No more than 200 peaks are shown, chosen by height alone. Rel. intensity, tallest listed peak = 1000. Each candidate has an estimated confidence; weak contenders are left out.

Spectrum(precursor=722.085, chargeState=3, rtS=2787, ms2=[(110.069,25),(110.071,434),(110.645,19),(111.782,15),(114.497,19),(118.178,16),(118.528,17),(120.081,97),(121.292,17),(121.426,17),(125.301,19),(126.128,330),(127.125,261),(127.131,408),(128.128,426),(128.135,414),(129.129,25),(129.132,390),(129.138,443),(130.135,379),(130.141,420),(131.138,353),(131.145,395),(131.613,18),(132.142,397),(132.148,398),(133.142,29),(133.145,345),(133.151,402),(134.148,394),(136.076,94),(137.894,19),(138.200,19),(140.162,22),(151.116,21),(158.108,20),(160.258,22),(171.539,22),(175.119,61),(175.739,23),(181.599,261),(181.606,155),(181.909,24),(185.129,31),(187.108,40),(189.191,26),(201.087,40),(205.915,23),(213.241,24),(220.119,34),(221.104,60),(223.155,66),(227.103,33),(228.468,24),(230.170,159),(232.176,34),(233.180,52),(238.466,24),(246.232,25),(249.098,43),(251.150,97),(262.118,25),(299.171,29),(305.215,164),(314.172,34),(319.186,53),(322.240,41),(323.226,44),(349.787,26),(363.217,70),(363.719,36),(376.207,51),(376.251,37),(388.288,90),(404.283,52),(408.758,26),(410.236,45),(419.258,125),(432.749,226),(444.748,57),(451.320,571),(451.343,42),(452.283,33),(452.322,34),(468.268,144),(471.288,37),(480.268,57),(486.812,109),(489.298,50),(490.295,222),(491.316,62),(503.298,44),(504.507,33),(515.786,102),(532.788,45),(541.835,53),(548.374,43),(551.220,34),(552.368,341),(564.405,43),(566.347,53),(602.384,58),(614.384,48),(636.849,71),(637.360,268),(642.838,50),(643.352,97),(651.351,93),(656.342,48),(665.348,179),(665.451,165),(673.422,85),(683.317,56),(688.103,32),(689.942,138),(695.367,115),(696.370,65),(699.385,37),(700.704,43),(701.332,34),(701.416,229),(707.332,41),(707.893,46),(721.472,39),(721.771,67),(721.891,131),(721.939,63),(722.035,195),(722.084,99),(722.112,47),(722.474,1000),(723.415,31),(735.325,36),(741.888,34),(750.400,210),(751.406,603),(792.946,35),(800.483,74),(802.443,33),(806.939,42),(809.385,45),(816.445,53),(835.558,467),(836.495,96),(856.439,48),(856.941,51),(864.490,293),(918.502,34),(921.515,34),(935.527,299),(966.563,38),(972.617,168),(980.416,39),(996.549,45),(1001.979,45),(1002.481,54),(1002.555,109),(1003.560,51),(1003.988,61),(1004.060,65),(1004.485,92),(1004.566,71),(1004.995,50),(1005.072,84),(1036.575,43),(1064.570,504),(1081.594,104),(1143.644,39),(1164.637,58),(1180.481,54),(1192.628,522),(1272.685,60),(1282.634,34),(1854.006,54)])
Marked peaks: [(451.320, "y1 +K[TMTpro]"), (552.368, "y2 +T"), (665.451, "y3 +L"), (835.558, "y5 +LG"), (972.617, "y6 +H"), (486.812, "y6++"), (419.258, "b1 +[TMTpro]-N"), (490.295, "b2 +A"), (637.360, "b3 +F"), (751.406, "b4 +N"), (864.490, "b5 +L"), (935.527, "b6 +A"), (1064.570, "b7 +E"), (1192.628, "b8 +Q"), (665.348, "b9++ +H"), (750.400, "b11++ +LG"), (806.939, "b12++ +L"), (541.835, "y7-H2O++"), (918.502, "b6-NH3"), (656.342, "b9-H2O++"), (741.888, "b11-NH3++"), (723.415, "a4"), (836.495, "a5"), (1036.575, "a7"), (1164.637, "a8"), (722.084, "precursor+++"), (185.129, "int LA"), (201.087, "int AE"), (223.155, "int HL-CO"), (251.150, "int HL"), (262.118, "int FN"), (299.171, "int NLA"), (314.172, "int LAE"), (110.071, "imm(H)"), (120.081, "imm(F)"), (305.215, "cleaved tag"), (126.128, "reporter ion"), (127.125, "reporter ion"), (127.131, "reporter ion"), (128.128, "reporter ion"), (128.135, "reporter ion"), (129.129, "reporter ion"), (129.132, "reporter ion"), (129.138, "reporter ion"), (130.135, "reporter ion"), (130.141, "reporter ion"), (131.138, "reporter ion"), (131.145, "reporter ion"), (132.142, "reporter ion"), (132.148, "reporter ion"), (133.142, "reporter ion"), (133.145, "reporter ion"), (133.151, "reporter ion"), (134.148, "reporter ion"), (452.322, "y1 M+1")]
Candidate peptides:
#1 [TMTpro]-NAFNLAEQHLGLTK[TMTpro] (99%)
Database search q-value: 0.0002 | Source protein: Spectrin beta chain, non-erythrocytic 1 (Sptbn1, Q62261) | Organism: Mus musculus | Specificity: one end was not made by the enzyme | Stretches of unproven order: L10-G11

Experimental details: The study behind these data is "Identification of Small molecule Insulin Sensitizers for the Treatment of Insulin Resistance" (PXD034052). Sample organism: Mus musculus. Recorded for this sample: multiplex: pooled TMTpro-16plex channels of mixed experimental conditions. Protein digestion was performed with trypsin. MS/MS on Orbitrap Eclipse, fragmentation by HCD.